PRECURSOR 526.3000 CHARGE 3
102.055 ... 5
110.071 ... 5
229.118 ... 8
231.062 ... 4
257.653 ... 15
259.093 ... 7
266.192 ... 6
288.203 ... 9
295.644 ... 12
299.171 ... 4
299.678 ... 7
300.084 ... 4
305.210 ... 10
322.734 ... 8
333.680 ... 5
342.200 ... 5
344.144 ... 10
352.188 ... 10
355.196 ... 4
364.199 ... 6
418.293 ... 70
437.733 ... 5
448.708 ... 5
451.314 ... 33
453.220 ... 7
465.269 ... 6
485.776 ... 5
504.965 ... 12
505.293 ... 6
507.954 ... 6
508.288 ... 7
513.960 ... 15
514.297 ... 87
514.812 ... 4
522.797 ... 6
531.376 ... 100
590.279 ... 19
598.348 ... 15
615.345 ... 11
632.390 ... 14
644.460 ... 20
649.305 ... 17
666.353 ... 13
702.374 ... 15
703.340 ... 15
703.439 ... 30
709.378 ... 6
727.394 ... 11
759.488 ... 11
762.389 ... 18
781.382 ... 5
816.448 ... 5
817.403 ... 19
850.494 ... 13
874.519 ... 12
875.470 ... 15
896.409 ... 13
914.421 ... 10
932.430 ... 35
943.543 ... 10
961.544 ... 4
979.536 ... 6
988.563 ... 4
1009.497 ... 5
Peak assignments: 451.314 -> y1 +K(+304.21) | 598.348 -> y2 +M(+15.99) | 299.678 -> y2(2+) | 727.394 -> y3 +E | 364.199 -> y3(2+) | 437.733 -> y4(2+) +F | 418.293 -> b1 +(+304.21)-I | 632.390 -> b3 +VD | 850.494 -> b5 +AF | 979.536 -> b6 +E | 709.378 -> y3-H2O | 355.196 -> y3-H2O(2+) | 504.965 -> parent-CH4SO(3+) | 102.055 -> imm. E | 305.210 -> cleaved tag
Sequence: (+304.21)-IVDAFEM(+15.99)K(+304.21)
Confidence: fairly high
Theoretical neutral mass: 1575.8792 Da | Backbone bonds with an ion: 6 of 7 | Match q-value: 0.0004 | Source protein: SEC7 domain-containing protein (PTTT1_LOCUS9206, A0A8J9T0E8) | Residues: 192-199 | Neutral mass: 1575.878 Da
Likely also present: (+304.21)-LLLDDSTPELR [z=3] - 288.203 -> y2 | 514.297 -> y4 | 531.376 -> b2 | 615.345 -> y5 | 644.460 -> b3 | 702.374 -> y6 | 759.488 -> b4 | 817.403 -> y7 | 874.519 -> b5 | 932.430 -> y8 | 961.544 -> b6

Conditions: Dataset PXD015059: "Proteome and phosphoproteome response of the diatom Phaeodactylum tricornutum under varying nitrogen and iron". In terms of species, the sample is from Phaeodactylum tricornutum. Sample details: material: cells. Proteins were subjected to digestion with trypsin. Spectra were acquired on LTQ Orbitrap Velos.